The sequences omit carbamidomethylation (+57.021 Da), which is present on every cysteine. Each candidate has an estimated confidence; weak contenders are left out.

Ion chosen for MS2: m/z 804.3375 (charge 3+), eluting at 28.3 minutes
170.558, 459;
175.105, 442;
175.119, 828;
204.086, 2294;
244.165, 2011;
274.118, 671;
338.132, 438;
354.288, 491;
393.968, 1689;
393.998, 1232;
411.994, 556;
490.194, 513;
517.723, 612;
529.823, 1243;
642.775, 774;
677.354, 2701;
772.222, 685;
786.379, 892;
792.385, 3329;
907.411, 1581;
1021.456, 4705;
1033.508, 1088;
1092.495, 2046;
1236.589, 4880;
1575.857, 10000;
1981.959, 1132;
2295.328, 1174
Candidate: SSYM(ox)KDEQYGNANDDNSSTLR 90%
PTMs: oxidation on M4
Monoisotopic mass: 2409.9979 Da
Precursor mass error: -3.0 ppm
Intensity explained: 32%
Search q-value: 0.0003
Protein's organism: Schistosoma mansoni
Stretches of unproven order: S1-Y3, M4-N11, N16-L20
What each peak is:
1021.46 → y9
792.39 → y7
677.35 → y6
1092.50 → y10
907.41 → y8
175.12 → y1
338.13 → b3

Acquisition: The analysed material came from Schistosoma mansoni. Recorded for this sample: material: esophageal fragment of adult worm; time: adult, 45 days after mouse infection. Enzyme used for proteolysis: trypsin. The data come from Q Exactive HF.